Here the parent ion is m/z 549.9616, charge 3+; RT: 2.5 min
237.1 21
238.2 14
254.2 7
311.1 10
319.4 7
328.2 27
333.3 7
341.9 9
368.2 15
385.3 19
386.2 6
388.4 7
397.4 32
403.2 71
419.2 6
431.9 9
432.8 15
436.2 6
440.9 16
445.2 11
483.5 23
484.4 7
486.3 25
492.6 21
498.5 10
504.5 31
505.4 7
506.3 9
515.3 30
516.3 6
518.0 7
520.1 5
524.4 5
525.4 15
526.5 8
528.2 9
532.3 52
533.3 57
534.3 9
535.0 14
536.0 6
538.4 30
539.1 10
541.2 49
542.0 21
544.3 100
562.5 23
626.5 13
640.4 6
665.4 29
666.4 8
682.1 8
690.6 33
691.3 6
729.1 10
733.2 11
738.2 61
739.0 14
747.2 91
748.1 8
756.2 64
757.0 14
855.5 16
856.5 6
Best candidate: GGGRISHQSQDKKIH
Estimated probability: 0.99
Monoisotopic mass: 1646.8601 Da
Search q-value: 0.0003
Protein's organism: Homo sapiens
Cleavage: one end was not made by the enzyme
Residues whose order the peaks leave open: G1-R4, S6-H7
Fragment matches: 525.4 = y4, 640.4 = y5, 855.5 = y7, 403.2 = y10 3+, 328.2 = b4, 665.4 = b7, 333.3 = b7 2+, 440.9 = b9 2+, 562.5 = b11 2+, 626.5 = b12 2+, 690.6 = b13 2+, 747.2 = b14 2+, 419.2 = y7-H2O 2+, 311.1 = b4-NH3, 388.4 = b8-H2O 2+, 431.9 = b9-H2O 2+, 397.4 = b8 2+ or y3, 544.3 = p-H2O 3+, 666.4 = b7 iso1, 856.5 = y7 iso1

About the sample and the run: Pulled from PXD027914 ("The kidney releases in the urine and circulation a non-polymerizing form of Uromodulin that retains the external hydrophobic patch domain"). The biological source of the sample is Homo sapiens. Sample conditions: method: Orbitrap Fusion Lumos, chymotrypsin digest, CID. Proteins were subjected to digestion with chymotrypsin. These are CID spectra. Fragments were measured at unit resolution, so match them within 0.5 m/z.